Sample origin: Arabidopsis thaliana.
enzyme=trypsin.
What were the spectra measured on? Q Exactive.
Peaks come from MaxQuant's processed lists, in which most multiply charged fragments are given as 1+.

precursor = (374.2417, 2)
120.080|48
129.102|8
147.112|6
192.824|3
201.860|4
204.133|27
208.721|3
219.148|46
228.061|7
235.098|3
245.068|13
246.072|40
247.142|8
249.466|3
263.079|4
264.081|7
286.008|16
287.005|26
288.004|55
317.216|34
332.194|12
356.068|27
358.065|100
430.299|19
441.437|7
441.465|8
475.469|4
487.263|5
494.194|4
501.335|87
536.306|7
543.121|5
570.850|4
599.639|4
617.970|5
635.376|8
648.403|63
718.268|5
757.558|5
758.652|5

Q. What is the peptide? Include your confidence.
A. VFALIGK, probability 99%

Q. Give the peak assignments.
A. 147.112 y(1), 204.133 y(2), 317.216 y(3), 430.299 y(4), 501.335 y(5), 648.403 y(6), 247.142 b(2), 129.102 y(1)-H2O, 219.148 a(2), 332.194 internal FAL, 120.080 imm F

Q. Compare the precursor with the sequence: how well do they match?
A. By calculation the m/z is 374.2418, which means an error of -0.3 ppm.

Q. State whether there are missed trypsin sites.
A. No site was missed.

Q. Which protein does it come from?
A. Ribonuclease III domain-containing protein RNC1, chloroplastic (RNC1, Q9SZV0), residues 227 to 233 (not unique: other genes encoding it, 1).